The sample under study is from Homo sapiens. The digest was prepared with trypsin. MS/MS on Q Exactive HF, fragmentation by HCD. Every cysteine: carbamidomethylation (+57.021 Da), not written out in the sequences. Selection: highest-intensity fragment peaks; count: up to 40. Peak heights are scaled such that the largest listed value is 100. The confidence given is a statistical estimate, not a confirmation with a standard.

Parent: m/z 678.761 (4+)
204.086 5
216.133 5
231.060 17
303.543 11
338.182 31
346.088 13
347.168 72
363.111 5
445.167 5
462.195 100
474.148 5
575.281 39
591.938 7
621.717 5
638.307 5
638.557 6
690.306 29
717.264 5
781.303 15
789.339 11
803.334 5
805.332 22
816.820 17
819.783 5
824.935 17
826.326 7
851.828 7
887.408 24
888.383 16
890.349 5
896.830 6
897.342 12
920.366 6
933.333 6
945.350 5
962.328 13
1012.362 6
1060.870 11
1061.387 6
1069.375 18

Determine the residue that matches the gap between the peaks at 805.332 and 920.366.
Gap 115.034: aspartate (D), residue mass 115.027.

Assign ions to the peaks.
ion	m/z
b2	231.060
b3	346.088
y3	347.168
y4-17	445.167
y4	462.195
b4	474.148
y5	575.281
y6	690.306
b6	717.264
b14(2+)	781.303
y7	805.332
b15(2+)	816.820
y15(2+)	826.326
y16(2+)	890.349
b16(2+)	896.830
y8	920.366
b8	933.333
b17-18(2+)	945.350
b19-17(2+)	1060.870
b9	1061.387
b19(2+)	1069.375

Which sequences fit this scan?
N[Deamidated]DDQKDTDQDGRGDACDDDIDGDR (confidence 98%)